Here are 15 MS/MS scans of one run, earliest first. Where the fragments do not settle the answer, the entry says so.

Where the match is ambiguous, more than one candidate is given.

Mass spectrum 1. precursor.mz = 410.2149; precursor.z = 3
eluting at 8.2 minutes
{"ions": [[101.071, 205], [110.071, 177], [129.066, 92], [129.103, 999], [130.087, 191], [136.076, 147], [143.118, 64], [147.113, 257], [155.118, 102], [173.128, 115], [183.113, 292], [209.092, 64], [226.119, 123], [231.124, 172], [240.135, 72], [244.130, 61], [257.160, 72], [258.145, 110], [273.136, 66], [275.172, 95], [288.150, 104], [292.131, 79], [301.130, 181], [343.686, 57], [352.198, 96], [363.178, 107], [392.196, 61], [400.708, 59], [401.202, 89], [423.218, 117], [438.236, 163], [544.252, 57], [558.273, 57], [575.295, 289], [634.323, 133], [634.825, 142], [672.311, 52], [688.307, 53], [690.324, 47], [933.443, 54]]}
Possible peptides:
1. IT[Dehydrated]VDDKHYQK (prob. 55%)
2. ITVDD[Dehydrated]KHYQK (prob. 30%)
The fragments leave the site open.
Taxon: Bos taurus
Matched peaks (top candidate):
147.113: y1
275.172: y2
438.236: y3
575.295: y4
288.150: y4²⁺
352.198: y5²⁺
933.443: y7
558.273: y9²⁺
129.103: y1-H2O
130.087: y1-NH3
257.160: y2-H2O
258.145: y2-NH3
343.686: y5-NH3²⁺
400.708: y6-H2O²⁺
401.202: y6-NH3²⁺
544.252: int DKHY
101.071: imm Q
110.071: imm H
136.076: imm Y

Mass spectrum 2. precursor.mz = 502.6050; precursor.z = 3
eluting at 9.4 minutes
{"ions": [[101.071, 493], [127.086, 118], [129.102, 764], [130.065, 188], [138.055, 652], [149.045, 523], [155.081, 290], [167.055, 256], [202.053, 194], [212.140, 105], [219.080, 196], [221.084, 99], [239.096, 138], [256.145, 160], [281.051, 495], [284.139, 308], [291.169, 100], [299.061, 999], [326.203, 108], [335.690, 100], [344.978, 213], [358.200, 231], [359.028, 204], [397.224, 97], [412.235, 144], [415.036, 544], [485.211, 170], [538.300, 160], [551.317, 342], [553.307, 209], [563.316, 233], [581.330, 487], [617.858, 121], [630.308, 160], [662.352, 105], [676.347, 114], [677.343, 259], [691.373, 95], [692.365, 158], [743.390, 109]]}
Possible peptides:
1. AM[Oxidation]KPWIQPK[Hex]TK (prob. 30%)
2. AM[Oxidation]KPWIQPKTK[Hex] (prob. 5%)
The fragments leave the site open.
Matched peaks (top candidate):
538.300: y3
219.080: b2
630.308: b5
743.390: b6
129.102: y1-H2O
155.081: b2-CH4SO
101.071: imm Q

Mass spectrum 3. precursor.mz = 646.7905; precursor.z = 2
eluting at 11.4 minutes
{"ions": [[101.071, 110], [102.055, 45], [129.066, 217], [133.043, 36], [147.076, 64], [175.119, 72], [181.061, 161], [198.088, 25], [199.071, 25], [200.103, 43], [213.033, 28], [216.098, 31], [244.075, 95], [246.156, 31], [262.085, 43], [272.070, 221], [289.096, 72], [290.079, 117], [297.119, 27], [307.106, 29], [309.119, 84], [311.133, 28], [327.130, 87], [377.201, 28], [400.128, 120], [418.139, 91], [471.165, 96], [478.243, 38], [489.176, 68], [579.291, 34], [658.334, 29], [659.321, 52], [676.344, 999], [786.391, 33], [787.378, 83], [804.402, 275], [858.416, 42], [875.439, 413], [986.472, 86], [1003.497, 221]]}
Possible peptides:
1. [Acetyl]-SC[Carbamidomethyl]QAQPTTMAR (prob. 85%)
Precursor mass error: +1.2 ppm
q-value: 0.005
Taxon: Bos taurus
Matched peaks:
175.119: y1
246.156: y2
478.243: y4
579.291: y5
676.344: y6
804.402: y7
875.439: y8
1003.497: y9
290.079: b2
418.139: b3
489.176: b4
658.334: y6-H2O
659.321: y6-NH3
786.391: y7-H2O
787.378: y7-NH3
858.416: y8-NH3
986.472: y9-NH3
272.070: b2-H2O
400.128: b3-H2O
471.165: b4-H2O
102.055: a1
262.085: a2
200.103: int QA
289.096: int C[Carbamidomethyl]Q
101.071: imm Q
133.043: imm C(cam)

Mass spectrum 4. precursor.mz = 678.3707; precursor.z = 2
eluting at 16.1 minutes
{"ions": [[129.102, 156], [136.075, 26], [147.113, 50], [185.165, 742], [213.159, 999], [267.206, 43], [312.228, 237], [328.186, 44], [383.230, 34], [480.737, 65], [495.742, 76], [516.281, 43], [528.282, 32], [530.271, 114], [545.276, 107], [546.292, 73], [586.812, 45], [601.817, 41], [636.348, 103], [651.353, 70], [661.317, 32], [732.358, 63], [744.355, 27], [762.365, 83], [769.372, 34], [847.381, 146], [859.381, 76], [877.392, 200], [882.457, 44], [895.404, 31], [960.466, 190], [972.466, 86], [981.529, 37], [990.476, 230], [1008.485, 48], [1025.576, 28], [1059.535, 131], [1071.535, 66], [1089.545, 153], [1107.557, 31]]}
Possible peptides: no confident match

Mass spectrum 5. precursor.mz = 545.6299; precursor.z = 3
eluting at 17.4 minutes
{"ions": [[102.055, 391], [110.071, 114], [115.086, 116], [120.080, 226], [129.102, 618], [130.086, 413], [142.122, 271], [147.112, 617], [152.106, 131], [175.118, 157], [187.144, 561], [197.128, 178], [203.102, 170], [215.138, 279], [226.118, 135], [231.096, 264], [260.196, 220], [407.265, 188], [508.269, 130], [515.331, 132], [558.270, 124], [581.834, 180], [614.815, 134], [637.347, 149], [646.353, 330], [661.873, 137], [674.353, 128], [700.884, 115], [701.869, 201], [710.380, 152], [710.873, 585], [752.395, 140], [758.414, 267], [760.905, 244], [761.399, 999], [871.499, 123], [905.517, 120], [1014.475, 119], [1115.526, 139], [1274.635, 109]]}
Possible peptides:
1. LTEEEKNRLN[Deamidated]FLK (prob. 65%)
2. LTEEEKN[Deamidated]RLNFLK (prob. 35%)
The fragments leave the site open.
Taxon: Bos taurus
Matched peaks (top candidate):
147.112: y1
260.196: y2
407.265: y3
905.517: y7
581.834: y9²⁺
646.353: y10²⁺
710.873: y11²⁺
761.399: y12²⁺
215.138: b2
614.815: b10²⁺
129.102: y1-H2O
130.086: y1-NH3
637.347: y10-H2O²⁺
701.869: y11-H2O²⁺
752.395: y12-H2O²⁺
197.128: b2-H2O
187.144: a2
203.102: int TE-CO
231.096: int TE
102.055: imm E
120.080: imm F

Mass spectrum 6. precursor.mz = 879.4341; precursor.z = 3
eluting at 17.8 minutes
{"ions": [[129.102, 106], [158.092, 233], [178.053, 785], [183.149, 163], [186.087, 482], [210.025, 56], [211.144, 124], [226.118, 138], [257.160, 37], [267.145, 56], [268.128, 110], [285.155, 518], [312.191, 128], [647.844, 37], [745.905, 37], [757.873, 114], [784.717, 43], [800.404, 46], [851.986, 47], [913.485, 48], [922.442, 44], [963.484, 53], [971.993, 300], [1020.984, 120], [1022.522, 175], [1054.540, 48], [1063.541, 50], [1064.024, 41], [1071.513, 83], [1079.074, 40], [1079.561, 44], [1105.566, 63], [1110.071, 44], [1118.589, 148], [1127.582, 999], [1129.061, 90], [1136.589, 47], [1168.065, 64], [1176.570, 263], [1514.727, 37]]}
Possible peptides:
1. NAVPITPT[Phospho]LNREQLSTSEENSKK (prob. 60%)
2. NAVPITPTLNREQLS[Phospho]TSEENSKK (prob. 20%)
The fragments leave the site open.
Matched peaks (top candidate):
922.442: y8
1020.984: y17²⁺
1071.513: y18²⁺
1176.570: y20²⁺
784.717: y20³⁺
186.087: b2
285.155: b3
1514.727: b13
757.873: b13²⁺
129.102: y1-H2O
971.993: y17-H3PO4²⁺
1022.522: y18-H3PO4²⁺
1079.074: y19-H3PO4²⁺
1127.582: y20-H3PO4²⁺
1168.065: y20-NH3²⁺
267.145: b3-H2O
268.128: b3-NH3
158.092: a2
257.160: a3
183.149: int PI-CO
211.144: int PI
312.191: int PIT

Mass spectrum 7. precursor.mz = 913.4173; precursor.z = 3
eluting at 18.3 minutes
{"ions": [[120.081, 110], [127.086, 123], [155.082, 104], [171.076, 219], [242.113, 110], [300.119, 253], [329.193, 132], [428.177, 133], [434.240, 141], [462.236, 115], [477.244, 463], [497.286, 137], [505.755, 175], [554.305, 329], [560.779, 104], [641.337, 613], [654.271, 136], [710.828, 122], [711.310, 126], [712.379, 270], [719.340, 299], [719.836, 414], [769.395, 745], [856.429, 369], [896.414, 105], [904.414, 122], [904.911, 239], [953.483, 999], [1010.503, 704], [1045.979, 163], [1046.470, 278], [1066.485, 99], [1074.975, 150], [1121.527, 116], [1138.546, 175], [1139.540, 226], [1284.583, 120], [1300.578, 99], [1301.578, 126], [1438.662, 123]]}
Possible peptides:
1. GFSGLQGPPGPPGS[Phospho]PGEQGPSGASGPAGPR selected as M+1 (prob. 85%)
2. GFSGLQGPPGPPGS[Phospho]PGEQ[Deamidated]GPSGASGPAGPR (prob. 5%)
A deamidated peptide is hard to tell from a heavier isotope of the unmodified one.
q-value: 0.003
Taxon: Homo sapiens
Matched peaks (top candidate):
329.193: y3
497.286: y5
554.305: y6
641.337: y7
712.379: y8
769.395: y9
856.429: y10
953.483: y11
477.244: y11²⁺
1010.503: y12
505.755: y12²⁺
1045.979: y23²⁺
462.236: b5
1121.527: y13-NH3
560.779: y13-H2O²⁺
434.240: a5
127.086: int GP-CO
155.082: int GP
242.113: int GPS
120.081: imm F

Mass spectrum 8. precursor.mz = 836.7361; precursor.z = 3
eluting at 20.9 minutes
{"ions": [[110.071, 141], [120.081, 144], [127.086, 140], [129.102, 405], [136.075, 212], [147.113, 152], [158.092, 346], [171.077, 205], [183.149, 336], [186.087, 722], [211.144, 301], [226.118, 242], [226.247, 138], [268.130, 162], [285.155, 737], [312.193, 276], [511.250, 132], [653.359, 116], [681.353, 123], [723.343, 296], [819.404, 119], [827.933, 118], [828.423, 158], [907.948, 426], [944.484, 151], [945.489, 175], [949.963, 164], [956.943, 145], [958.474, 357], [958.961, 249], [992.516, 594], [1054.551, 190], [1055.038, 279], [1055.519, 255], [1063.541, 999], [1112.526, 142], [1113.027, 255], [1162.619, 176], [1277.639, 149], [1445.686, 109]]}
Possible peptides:
1. NAVPITPTLNREQLS[Phospho]TSEENSK (prob. 30%)
2. NAVPITPTLNREQLSTS[Phospho]EENSK (prob. 10%)
3. NAVPITPTLNREQLST[Phospho]SEENSK (prob. 10%)
4. NAVPITPTLNREQLSTSEENS[Phospho]K (prob. 5%)
The fragments leave the site open.
Matched peaks (top candidate):
147.113: y1
1112.526: y19²⁺
186.087: b2
285.155: b3
129.102: y1-H2O
907.948: y16-H3PO4²⁺
958.474: y17-H3PO4²⁺
1063.541: y19-H3PO4²⁺
268.130: b3-NH3
158.092: a2
312.193: int PIT
1113.027: y19²⁺ M+1

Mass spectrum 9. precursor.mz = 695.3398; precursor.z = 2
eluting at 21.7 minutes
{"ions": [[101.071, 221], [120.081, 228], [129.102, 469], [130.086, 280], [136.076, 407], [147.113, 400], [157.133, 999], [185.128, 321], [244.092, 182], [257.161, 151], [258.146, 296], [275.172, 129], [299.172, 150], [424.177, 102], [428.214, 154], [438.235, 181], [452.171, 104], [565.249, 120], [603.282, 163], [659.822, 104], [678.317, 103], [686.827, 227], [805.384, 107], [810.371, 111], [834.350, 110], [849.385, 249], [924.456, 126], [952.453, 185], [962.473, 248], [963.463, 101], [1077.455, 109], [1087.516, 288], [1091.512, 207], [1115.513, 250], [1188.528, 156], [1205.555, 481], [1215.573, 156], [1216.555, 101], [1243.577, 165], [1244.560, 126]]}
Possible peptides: no confident match

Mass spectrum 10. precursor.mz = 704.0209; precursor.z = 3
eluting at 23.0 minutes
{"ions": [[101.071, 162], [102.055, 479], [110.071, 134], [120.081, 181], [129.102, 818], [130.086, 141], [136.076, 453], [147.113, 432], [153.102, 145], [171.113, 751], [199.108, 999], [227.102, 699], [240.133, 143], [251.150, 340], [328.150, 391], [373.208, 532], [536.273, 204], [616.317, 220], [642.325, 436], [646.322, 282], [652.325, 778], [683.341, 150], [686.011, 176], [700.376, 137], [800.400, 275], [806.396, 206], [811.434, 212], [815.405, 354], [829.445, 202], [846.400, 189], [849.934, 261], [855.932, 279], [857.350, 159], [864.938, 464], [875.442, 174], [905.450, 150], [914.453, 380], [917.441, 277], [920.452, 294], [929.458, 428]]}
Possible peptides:
1. TPEVDDEALEKFDK[Hex]ALK (prob. 25%)
2. TPEVDDEALEK[Hex]FDKALK (prob. 10%)
The fragments leave the site open.
Matched peaks (top candidate):
147.113: y1
199.108: b2
328.150: b3
857.350: b8
129.102: y1-H2O
130.086: y1-NH3
171.113: a2
102.055: imm E
120.081: imm F

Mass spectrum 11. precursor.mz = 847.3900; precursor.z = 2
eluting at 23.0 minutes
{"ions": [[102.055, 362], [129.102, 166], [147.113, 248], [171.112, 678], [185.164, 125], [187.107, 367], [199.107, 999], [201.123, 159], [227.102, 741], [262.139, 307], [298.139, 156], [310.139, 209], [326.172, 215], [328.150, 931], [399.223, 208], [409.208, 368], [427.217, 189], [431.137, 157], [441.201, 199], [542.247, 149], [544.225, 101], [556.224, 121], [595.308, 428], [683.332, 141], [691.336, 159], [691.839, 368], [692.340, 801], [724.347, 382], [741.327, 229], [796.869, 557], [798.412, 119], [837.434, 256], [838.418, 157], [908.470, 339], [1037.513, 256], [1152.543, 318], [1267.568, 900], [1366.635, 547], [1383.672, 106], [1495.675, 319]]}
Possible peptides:
1. TPEVDDEALEK[Carboxymethyl]FDK (prob. 75%)
Matched peaks:
147.113: y1
262.139: y2
409.208: y3
595.308: y4
724.347: y5
837.434: y6
908.470: y7
1037.513: y8
1152.543: y9
1267.568: y10
1366.635: y11
1495.675: y12
796.869: y13²⁺
199.107: b2
328.150: b3
427.217: b4
542.247: b5
129.102: y1-H2O
310.139: b3-H2O
171.112: a2
399.223: a4
227.102: int PE
326.172: int PEV
431.137: int DDEA
556.224: int PEVDD
102.055: imm E

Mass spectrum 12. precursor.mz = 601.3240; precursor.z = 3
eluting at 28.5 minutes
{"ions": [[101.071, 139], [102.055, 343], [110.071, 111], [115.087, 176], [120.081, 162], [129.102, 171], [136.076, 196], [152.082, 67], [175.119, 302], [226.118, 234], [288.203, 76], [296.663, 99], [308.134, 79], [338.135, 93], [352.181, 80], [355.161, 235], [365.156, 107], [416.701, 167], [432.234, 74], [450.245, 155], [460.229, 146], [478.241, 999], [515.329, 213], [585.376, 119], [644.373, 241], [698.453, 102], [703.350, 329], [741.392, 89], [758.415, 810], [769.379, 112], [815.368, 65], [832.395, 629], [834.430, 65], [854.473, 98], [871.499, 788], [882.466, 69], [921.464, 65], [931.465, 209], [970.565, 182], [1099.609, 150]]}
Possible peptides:
1. [Acetyl]-HQGLPQEVLNENLLR (prob. 85%)
Precursor mass error: +1.1 ppm
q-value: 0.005
Taxon: Bos taurus
Matched peaks:
175.119: y1
288.203: y2
515.329: y4
644.373: y5
758.415: y6
871.499: y7
970.565: y8
1099.609: y9
308.134: b2
365.156: b3
478.241: b4
703.350: b6
352.181: b6²⁺
832.395: b7
416.701: b7²⁺
931.465: b8
741.392: y6-NH3
854.473: y7-NH3
460.229: b4-H2O
815.368: b7-NH3
152.082: a1
450.245: a4
226.118: int PQ
355.161: int PQE
101.071: imm Q
102.055: imm E
110.071: imm H

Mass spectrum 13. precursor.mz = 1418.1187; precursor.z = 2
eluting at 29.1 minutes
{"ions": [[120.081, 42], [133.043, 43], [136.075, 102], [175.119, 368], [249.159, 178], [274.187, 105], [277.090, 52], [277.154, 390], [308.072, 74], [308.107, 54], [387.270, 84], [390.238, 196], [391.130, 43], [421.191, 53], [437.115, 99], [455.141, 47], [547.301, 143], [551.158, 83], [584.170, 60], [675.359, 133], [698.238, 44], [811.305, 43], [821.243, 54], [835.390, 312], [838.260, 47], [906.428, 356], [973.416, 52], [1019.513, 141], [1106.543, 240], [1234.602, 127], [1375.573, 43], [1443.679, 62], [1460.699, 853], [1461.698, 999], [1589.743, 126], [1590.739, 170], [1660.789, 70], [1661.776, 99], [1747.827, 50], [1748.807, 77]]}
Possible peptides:
1. YLLFC[Carbamidomethyl]M[Oxidation]EN[Deamidated]SAEPEQSLAC[Carbamidomethyl]QC[Carbamidomethyl]LVR (prob. 40%)
Matched peaks:
175.119: y1
274.187: y2
387.270: y3
547.301: y4
675.359: y5
835.390: y6
906.428: y7
1019.513: y8
1106.543: y9
1234.602: y10
1460.699: y12
1589.743: y13
1660.789: y14
277.154: b2
390.238: b3
973.416: b7
1443.679: y12-NH3
249.159: a2
308.072: int C[Carbamidomethyl]M[Oxidation]
308.107: int FC[Carbamidomethyl]
421.191: int LFC[Carbamidomethyl]
437.115: int C[Carbamidomethyl]M[Oxidation]E
455.141: int FC[Carbamidomethyl]M[Oxidation]
120.081: imm F
133.043: imm C(cam)
136.075: imm Y
1461.698: y12 M+1
1590.739: y13 M+1

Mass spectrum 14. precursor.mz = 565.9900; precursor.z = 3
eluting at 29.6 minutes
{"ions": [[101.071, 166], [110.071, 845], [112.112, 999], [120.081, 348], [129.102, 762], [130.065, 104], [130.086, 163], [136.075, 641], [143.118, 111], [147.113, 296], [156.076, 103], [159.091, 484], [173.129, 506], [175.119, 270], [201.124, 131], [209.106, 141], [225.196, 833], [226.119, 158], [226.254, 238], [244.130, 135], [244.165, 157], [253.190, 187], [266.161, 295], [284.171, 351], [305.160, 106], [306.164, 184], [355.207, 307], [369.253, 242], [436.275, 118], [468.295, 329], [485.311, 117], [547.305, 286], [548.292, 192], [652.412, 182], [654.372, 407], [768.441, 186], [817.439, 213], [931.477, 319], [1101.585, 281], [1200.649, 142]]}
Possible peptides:
1. [Delta:H(2)C(2)]-ILDKVGINYWLAHK (prob. 85%)
Precursor mass error: -1.6 ppm
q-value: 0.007
Taxon: Bos taurus
Matched peaks:
147.113: y1
284.171: y2
355.207: y3
468.295: y4
654.372: y5
817.439: y6
931.477: y7
1101.585: y9
1200.649: y10
253.190: b2
129.102: y1-H2O
130.086: y1-NH3
266.161: y2-H2O
112.112: a1
225.196: a2
244.130: int DK
110.071: imm H
136.075: imm Y
159.091: imm W

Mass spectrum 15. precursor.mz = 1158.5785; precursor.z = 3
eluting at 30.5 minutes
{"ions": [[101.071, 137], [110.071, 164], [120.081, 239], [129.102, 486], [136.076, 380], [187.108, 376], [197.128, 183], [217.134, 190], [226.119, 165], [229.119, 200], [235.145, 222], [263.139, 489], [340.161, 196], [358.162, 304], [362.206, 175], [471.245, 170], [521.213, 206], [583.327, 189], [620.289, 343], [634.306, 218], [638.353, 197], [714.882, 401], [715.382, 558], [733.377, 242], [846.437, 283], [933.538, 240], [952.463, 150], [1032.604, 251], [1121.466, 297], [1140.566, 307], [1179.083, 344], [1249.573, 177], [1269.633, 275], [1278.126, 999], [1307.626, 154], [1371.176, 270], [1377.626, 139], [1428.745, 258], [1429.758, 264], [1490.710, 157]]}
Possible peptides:
1. VYVEELK[Carboxymethyl]PTPEGDLEILLQKWENGEC[Carbamidomethyl]AQK (prob. 40%)
Matched peaks:
1121.466: y9
1249.573: y10
1377.626: y11
1490.710: y12
1179.083: y20²⁺
1278.126: y22²⁺
1371.176: y23²⁺
263.139: b2
362.206: b3
620.289: b5
733.377: b6
129.102: y1-H2O
235.145: a2
229.119: int VE
358.162: int VEE
471.245: int VEEL
101.071: imm Q
136.076: imm Y

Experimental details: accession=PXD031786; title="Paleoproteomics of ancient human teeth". Taxonomy: Homo sapiens. Proteins briefly migrated on SDS-PAGE, excised as a single band, cysteines alkylated, trypsin digested; label-free shotgun LC-MS/MS on an Orbitrap Exploris 480. Conditions of this sample: material: ancient tooth. The proteins underwent trypsin digestion. These spectra were measured on Orbitrap Exploris 480.